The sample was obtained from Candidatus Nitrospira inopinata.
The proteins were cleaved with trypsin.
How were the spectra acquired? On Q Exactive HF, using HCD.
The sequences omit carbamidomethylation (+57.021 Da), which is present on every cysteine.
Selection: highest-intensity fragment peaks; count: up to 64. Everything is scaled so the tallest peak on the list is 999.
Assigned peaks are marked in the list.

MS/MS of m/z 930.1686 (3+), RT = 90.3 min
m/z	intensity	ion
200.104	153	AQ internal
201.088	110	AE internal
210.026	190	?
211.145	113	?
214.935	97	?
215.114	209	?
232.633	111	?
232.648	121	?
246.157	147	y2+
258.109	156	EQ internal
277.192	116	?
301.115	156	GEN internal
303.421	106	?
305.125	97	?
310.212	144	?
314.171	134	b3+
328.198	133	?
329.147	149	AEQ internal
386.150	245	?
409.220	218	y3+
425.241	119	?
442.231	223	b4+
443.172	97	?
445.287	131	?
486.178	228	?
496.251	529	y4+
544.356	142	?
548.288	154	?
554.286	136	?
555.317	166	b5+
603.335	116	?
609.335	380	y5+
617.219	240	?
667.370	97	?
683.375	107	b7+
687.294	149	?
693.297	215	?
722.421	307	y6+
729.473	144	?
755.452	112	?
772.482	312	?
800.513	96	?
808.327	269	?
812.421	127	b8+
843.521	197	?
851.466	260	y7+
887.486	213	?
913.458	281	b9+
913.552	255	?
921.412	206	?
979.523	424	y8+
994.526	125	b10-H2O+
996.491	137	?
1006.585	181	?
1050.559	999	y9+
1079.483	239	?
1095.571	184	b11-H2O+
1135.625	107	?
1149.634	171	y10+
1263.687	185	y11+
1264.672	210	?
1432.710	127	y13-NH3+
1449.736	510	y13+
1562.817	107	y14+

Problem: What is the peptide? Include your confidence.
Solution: LAEQLGAETVTLIGENVAQEILSYAR (prob. 0.99)

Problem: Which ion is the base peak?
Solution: The ion y9+ gives the peak at m/z 1050.559; it corresponds to the last 9 residues (AQEILSYAR), charge 1+.